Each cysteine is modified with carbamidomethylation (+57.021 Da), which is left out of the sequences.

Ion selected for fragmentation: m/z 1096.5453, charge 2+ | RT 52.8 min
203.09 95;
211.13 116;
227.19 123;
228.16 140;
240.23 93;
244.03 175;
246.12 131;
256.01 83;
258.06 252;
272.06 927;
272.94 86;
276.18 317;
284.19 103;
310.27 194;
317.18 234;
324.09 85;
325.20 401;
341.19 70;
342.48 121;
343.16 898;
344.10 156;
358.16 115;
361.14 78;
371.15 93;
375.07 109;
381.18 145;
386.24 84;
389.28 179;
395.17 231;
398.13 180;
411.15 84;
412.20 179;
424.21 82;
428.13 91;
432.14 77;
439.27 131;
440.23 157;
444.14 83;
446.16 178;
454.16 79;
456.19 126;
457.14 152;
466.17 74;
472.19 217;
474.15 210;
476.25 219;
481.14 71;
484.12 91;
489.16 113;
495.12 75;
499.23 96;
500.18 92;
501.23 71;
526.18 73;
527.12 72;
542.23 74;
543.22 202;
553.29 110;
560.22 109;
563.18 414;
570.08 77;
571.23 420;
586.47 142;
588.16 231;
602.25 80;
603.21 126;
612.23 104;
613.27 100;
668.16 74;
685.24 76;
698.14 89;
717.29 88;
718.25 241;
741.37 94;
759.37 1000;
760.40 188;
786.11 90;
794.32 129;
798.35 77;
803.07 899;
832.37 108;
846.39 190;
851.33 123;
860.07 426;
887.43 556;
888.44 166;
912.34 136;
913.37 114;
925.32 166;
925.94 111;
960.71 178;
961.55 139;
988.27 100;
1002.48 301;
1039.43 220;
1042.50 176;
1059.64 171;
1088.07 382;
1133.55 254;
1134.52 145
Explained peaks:
244.03  a3
258.06  y2-18
272.06  b3
276.18  y2
343.16  b4
371.15  y3-18
389.28  y3
446.16  a5
456.19  b5-18
474.15  b5
476.25  y4
560.22  a6
563.18  y5
570.08  b6-18
571.23  b6-17
588.16  b6
668.16  b7-17
685.24  b7
741.37  y7-18
759.37  y7
760.40  y7 iso1
798.35  b8
803.07  y14(2+)
860.07  y15(2+)
887.43  y8
888.44  y8 iso1
912.34  b9
1002.48  y9
1133.55  y10
1134.52  y10 iso1
Suggested sequence: DGVAMNPLNFMDKPVSSIEK
ID confidence: 0.99
Mods: none
Bonds covered: 15 of 19
From protein: Stage II sporulation protein Q (spoIIQ, P71044)
Taxon: Bacillus subtilis
Order not shown by the fragments: D1-V3, P14-V15, E19-K20

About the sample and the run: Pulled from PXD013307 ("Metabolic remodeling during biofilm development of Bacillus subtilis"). Biological source: Bacillus subtilis subsp. subtilis NCIB 3610 = ATCC 6051 = DSM 10. Time-resolved study of metabolic remodeling during pellicle biofilm development in Bacillus subtilis, combining metabolomics, transcriptomics and proteomics. Biofilm cells were sampled at time points from 8 to 32 hours of growth; these runs are proteomic analyses of late biofilm time points. Sample conditions: strain: NCIB 3610; material: pellicle biofilm cells; time: 32 h. Digest: trypsin. These are HCD spectra. Fragment m/z values are accurate only to about 0.5.